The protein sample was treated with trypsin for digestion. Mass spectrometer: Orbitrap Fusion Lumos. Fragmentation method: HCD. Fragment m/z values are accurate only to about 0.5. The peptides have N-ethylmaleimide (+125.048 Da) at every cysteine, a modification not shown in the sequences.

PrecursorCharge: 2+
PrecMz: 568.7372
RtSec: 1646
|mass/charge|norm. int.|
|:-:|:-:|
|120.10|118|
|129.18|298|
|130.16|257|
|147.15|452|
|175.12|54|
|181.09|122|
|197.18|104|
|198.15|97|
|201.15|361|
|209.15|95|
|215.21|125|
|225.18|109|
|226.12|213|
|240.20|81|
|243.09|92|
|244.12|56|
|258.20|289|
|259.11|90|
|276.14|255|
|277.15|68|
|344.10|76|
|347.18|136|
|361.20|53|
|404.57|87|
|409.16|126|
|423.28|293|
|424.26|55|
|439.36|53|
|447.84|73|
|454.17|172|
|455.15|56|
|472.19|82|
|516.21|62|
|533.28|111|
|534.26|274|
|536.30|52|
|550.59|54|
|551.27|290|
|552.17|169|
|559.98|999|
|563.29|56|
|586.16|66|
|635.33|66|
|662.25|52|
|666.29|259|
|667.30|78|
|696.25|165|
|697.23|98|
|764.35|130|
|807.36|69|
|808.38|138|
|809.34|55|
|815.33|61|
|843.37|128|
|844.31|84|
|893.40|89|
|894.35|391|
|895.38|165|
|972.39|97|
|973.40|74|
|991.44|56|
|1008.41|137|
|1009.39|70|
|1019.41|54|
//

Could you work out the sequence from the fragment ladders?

Precursor: m/z 568.7372; charge: 2+; neutral mass: 1135.460 Da.

y-ion series, C-terminus onward, starting at 19.018 (water plus a proton):
y1 147.15: +128.13 = K/Q
y2 276.14: +128.99 = E
y3 423.28: +147.14 = F
y4 551.27: +127.99 = K/Q
y5 666.29: +115.02 = D
y6 894.35: +228.06 = C(+125.05)
y7 1008.41: +114.06 = N
From the final y ion to the whole peptide (MH+): 128.06 = K/Q

Stepping through the b ions from the N-terminus, beginning from a proton (1.007):
b2 243.09: +242.08 = a gap that may be E + L/I, or K/Q + N (this step gives no order)
b4 586.16: +343.07 = a gap that may be C(+125.05) + D (this step gives no order)

The matched sequence, QNCDQFEK, has a theoretical mass of 1135.460 Da. The steps do not tell K from Q, so the letters chosen there are not shown by the ladders.

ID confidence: secure
Explained peaks: Imm-F (120.10); y1-H2O (129.18); y1 (147.15); a2 (215.21); b2-H2O (225.18); b2-NH3 (226.12); b2 (243.09); y2-H2O (258.20); y2 (276.14); y3 (423.28); y3 iso1 (424.26); y6^2+ (447.84); b3-NH3 (454.17); b3-NH3 iso1 (455.15); y4-H2O (533.28); y4-NH3 (534.26); y4 (551.27); precursor-H2O^2+ (559.98); b4 (586.16); y5 (666.29); y5 iso1 (667.30); b5-H2O (696.25); b6-H2O (843.37); y6 (894.35); y6 iso1 (895.38); b7-H2O (972.39); y7-NH3 (991.44); y7 (1008.41); y7 iso1 (1009.39)